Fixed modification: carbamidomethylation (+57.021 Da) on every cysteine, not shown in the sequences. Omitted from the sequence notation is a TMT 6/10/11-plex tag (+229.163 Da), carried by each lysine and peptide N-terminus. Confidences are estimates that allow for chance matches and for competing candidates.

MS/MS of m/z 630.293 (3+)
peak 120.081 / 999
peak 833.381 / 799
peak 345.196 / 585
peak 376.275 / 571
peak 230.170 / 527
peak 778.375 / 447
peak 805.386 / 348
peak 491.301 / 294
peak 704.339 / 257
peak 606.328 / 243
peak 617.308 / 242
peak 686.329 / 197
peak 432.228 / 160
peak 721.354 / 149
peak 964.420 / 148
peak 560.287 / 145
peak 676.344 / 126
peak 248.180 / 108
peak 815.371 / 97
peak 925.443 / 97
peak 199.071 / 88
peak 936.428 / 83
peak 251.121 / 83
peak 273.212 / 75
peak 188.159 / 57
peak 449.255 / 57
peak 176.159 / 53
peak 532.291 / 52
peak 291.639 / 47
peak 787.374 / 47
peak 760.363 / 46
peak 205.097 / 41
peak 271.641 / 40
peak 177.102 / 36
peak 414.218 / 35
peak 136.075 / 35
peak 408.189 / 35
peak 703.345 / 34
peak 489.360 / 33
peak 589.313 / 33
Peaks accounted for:
120.081,Imm-F
833.381,b(6)
345.196,b(1)
376.275,y(1)
230.170,intact tag
778.375,y(5)
805.386,a(6)
491.301,y(2)
704.339,b(5)
606.328,y(3)
617.308,b(4)
686.329,b(5)-18
432.228,b(2)
721.354,y(4)
964.420,b(7)
560.287,b(3)
676.344,a(5)
815.371,b(6)-18
925.443,y(6)
936.428,a(7)
532.291,a(3)
760.363,y(5)-18
205.097,FG internal
177.102,FG-28 internal
414.218,b(2)-18
703.345,y(4)-18
589.313,a(4)
First choice: N(+0.98)SQGSEMFGDDDK
Conf.: 99%
Mods: deamidation on N1
Formula: C72[13C]8H123N17[15N]2O31S
Monoisotopic mass: 1887.8562 Da
Explained intensity: 90%
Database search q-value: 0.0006
Protein: Desmoplakin (DSP, P15924)
Species: Homo sapiens
Precursor neutral mass: 1887.857 Da
Residues whose order the peaks leave open: none

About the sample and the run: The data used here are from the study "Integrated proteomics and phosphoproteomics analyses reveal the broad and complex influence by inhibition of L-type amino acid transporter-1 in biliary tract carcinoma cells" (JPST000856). Derived from Homo sapiens. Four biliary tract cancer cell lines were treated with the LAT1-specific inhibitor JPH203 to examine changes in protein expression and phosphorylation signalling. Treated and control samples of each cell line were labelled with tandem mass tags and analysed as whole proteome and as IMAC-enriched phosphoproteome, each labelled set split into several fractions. Sample conditions: strain: KKU-213; material: biliary tract cancer cells; extract: whole proteome. The protein sample was treated with trypsin for digestion. Instrument for these spectra: Q Exactive.